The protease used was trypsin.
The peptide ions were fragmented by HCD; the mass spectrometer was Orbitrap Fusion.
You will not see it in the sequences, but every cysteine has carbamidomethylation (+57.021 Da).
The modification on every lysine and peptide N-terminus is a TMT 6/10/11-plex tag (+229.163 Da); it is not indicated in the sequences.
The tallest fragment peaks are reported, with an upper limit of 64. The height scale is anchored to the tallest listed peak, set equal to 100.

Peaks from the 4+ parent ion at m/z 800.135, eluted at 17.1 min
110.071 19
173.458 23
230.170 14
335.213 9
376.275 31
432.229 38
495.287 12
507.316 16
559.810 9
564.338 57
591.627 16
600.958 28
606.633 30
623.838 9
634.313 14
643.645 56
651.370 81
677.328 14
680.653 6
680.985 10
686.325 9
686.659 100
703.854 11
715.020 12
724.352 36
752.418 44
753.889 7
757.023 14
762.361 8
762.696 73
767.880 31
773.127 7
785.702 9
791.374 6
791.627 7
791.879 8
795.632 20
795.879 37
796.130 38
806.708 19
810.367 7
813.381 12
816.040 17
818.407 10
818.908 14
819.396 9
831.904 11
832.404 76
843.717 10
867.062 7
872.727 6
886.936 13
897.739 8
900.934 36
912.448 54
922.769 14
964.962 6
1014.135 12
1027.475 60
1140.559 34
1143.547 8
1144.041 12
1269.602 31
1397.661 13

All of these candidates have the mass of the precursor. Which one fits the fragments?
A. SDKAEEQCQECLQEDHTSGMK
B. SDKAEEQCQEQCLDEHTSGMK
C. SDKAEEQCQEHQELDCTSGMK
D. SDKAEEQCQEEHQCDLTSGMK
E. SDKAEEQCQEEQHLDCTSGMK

(C)
Looking at matched b and y ions, we get 15 for A, 15 for B, 28 for C, 17 for D and 22 for E.

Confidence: 0.99
Fragment annotation: {"imm H": 110.071, "tag ion": 230.170, "y1+": 376.275, "b2+": 432.229, "b5++": 495.287, "y2+": 507.316, "b6++": 559.810, "y3+": 564.338, "b11+++": 600.958, "b7++": 623.838, "b12+++": 643.645, "y4+": 651.370, "b13+++": 686.659, "b8++": 703.854, "b14+++": 724.352, "y5+": 752.418, "b15+++": 762.696, "b9++": 767.880, "parent-H2O++++": 795.632, "parent-NH3++++": 795.879, "parent-NH3++++ iso1": 796.130, "b16+++": 816.040, "b10++": 832.404, "b19+++": 897.739, "b11++": 900.934, "y6+": 912.448, "y19+++": 922.769, "b12++": 964.962, "y7+": 1027.475, "y8+": 1140.559, "b15++": 1143.547, "b15++ iso1": 1144.041, "y9+": 1269.602, "y10+": 1397.661}